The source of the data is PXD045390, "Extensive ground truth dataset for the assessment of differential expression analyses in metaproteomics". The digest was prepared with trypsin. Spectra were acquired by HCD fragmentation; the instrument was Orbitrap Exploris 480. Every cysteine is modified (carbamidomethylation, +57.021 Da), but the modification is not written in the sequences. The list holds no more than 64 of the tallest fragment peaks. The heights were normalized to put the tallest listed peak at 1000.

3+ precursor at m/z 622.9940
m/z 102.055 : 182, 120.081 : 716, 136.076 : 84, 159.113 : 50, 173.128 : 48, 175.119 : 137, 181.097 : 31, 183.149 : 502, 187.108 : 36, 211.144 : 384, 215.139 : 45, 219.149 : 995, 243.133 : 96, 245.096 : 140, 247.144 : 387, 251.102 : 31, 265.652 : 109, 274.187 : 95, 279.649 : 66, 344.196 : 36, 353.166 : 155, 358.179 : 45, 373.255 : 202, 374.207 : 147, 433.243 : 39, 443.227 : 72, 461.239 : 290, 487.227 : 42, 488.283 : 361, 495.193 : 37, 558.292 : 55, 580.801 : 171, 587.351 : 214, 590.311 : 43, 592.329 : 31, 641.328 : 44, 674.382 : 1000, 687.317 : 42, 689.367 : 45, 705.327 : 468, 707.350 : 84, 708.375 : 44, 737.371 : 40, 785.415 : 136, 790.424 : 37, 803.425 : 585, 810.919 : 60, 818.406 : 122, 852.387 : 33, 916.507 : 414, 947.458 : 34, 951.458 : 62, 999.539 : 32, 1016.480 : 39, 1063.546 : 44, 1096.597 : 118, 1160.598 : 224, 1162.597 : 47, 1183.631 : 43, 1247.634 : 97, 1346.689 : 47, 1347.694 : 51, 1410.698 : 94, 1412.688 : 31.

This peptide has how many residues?
16 residues.

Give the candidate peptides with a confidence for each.
VFPIYSPM[Oxidation]IESVDVVR - almost certain, 99%

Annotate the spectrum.
674.382 = y(6); 219.149 = a(2); 120.081 = Imm-F; 803.425 = y(7); 183.149 = PI-CO internal; 705.327 = PIYSPM[Oxidation] internal; 916.507 = y(8); 247.144 = b(2); 211.144 = PI internal; 488.283 = y(4); 461.239 = PIYS internal; 1160.598 = y(10); 587.351 = y(5); 373.255 = y(3); 102.055 = Imm-E; 580.801 = y(10) 2+; 374.207 = PIY internal; 245.096 = PM[Oxidation] internal; 175.119 = y(1); 785.415 = y(7)-H2O; 1096.597 = y(10)-CH4SO; 1247.634 = y(11); 243.133 = IE internal; 274.187 = y(2); 1410.698 = y(12); 136.076 = Imm-Y; 951.458 = b(8); 810.919 = y(14) 2+; 558.292 = PIYSP internal; 1347.694 = y(12)-CH4SO iso1; 159.113 = SV-CO internal; 1346.689 = y(12)-CH4SO; 215.139 = IE-CO internal; 358.179 = PM[Oxidation]I internal; 689.367 = b(6)-H2O; 1063.546 = y(9); 1183.631 = y(11)-CH4SO; 495.193 = YSPM[Oxidation] internal; 187.108 = SV internal; 344.196 = b(3); 999.539 = y(9)-CH4SO; 251.102 = YS internal

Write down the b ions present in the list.
b2, b3 and b8.

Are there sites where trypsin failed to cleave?
There are none.

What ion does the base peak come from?
The annotation at m/z 674.382 is y(6), which stands for the last 6 residues (SVDVVR), charge 1+.

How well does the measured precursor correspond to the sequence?
Against the calculated m/z of 622.9939, the error is +0.2 ppm.